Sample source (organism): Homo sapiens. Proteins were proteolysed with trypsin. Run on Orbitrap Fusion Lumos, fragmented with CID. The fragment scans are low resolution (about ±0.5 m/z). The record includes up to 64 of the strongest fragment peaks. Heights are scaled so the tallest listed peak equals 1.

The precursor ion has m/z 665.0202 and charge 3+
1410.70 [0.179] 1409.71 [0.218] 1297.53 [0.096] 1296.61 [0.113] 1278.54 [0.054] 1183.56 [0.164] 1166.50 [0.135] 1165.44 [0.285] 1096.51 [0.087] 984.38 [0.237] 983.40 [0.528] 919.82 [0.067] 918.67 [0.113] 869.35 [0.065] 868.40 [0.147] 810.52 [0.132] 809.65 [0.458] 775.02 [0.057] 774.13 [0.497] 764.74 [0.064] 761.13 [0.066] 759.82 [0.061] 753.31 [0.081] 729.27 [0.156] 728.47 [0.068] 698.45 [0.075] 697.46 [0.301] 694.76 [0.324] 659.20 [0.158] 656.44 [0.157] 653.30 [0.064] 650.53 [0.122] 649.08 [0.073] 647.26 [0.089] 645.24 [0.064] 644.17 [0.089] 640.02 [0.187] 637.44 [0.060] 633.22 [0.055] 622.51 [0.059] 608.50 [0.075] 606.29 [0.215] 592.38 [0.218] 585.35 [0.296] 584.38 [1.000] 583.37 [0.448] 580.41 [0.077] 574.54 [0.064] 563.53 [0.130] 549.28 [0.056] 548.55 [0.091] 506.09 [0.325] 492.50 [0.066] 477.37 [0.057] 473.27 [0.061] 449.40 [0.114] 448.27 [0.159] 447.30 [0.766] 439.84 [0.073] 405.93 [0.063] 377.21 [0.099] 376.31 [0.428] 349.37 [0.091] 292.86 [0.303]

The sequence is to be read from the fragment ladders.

The neutral mass of the precursor (m/z 665.0202, 3+) is 1992.039 Da.

y ladder as read from the C-terminus, with water plus a proton (19.018) as the base:
y1 376.31: +357.29 = K(+229.16)
y2 447.30: +70.99 = A
y3 584.38: +137.08 = H
y4 697.46: +113.08 = L/I
y5 810.52: +113.06 = L/I
Intact peptide (MH+) less the final y ion: 1182.53 = an unresolved gap

b ladder, starting at 1.007 for a proton, read from the N-terminus:
b? 606.29: +605.28 = an unresolved gap
b? 753.31: +147.02 = F
b? 868.40: +115.09 = D
b? 983.40: +115.00 = D
b? 1096.51: +113.11 = L/I
b? 1183.56: +87.05 = S
b? 1296.61: +113.05 = L/I
b? 1409.71: +113.10 = L/I
What remains between the final b ion and the whole peptide (MH+, less water)? 565.33 = an unresolved gap

The steps fix [605.28]FDDLSLLHAK[TMT6plex], where a mass stands for residues that they leave open. Leu and Ile weigh the same, so both are written L.

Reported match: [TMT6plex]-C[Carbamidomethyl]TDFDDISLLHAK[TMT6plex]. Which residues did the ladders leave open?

605.28 Da is [TMT6plex]-C[Carbamidomethyl]TD, whose residues add up to 605.268.
Whole peptide: calculated 1992.039 Da, measured 1992.039.

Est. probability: 0.99
Fragment assignments:
* 376.31 = y1
* 447.30 = y2
* 584.38 = y3
* 292.86 = y3²⁺
* 697.46 = y4
* 349.37 = y4²⁺
* 810.52 = y5
* 405.93 = y5²⁺
* 506.09 = y7²⁺
* 563.53 = y8²⁺
* 694.76 = y10²⁺
* 606.29 = b3
* 753.31 = b4
* 868.40 = b5
* 983.40 = b6
* 492.50 = b6²⁺
* 1096.51 = b7
* 1183.56 = b8
* 592.38 = b8²⁺
* 1296.61 = b9
* 649.08 = b9²⁺
* 1409.71 = b10
* 774.13 = b11²⁺
* 809.65 = b12²⁺
* 473.27 = b2-H2O
* 583.37 = b8-H2O²⁺
* 1278.54 = b9-H2O
* 640.02 = b9-H2O²⁺
* 659.20 = prec-H2O³⁺
* 377.21 = y1 iso1
* 448.27 = y2 iso1
* 585.35 = y3 iso1
* 698.45 = y4 iso1
* 869.35 = b5 iso1
* 984.38 = b6 iso1
* 1297.53 = b9 iso1
* 1410.70 = b10 iso1